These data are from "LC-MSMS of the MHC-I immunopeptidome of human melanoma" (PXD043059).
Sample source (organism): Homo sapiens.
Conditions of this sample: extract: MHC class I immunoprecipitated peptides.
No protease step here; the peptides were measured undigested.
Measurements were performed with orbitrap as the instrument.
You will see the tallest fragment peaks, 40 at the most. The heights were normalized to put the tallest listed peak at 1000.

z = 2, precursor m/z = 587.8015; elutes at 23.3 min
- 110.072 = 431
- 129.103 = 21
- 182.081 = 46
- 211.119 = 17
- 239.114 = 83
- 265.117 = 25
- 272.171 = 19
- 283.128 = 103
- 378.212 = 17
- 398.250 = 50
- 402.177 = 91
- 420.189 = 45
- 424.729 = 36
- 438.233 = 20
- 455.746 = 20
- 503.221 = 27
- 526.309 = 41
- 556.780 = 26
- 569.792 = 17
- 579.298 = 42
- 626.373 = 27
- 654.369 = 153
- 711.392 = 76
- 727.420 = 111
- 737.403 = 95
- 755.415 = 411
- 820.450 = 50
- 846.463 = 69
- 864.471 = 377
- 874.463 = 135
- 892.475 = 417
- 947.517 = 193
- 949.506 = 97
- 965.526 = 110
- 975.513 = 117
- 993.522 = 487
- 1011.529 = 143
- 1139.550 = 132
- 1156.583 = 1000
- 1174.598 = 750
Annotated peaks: 182.081 y1, 283.128 y2, 420.189 y3, 398.250 b3, 526.309 b4, 654.369 b5, 755.415 b6, 378.212 b6++, 892.475 b7, 993.522 b8, 265.117 y2-H2O, 402.177 y3-H2O, 503.221 y4-H2O, 737.403 b6-H2O, 874.463 b7-H2O, 975.513 b8-H2O, 626.373 a5, 727.420 a6, 965.526 a8, 1174.598 precursor, 211.119 internal TH-CO, 239.114 internal TH, 110.072 H immonium
Interpretation: RIQQQTHTY (almost certain, 99%)
Molecular formula: C50H79N17O16; Monoisotopic mass: 1173.5891 Da; Error: -0.5 ppm; Backbone bonds with an ion: 6 of 8; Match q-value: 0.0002; Precursor neutral mass: 1173.588 Da; Stretches of unproven order: R1-Q3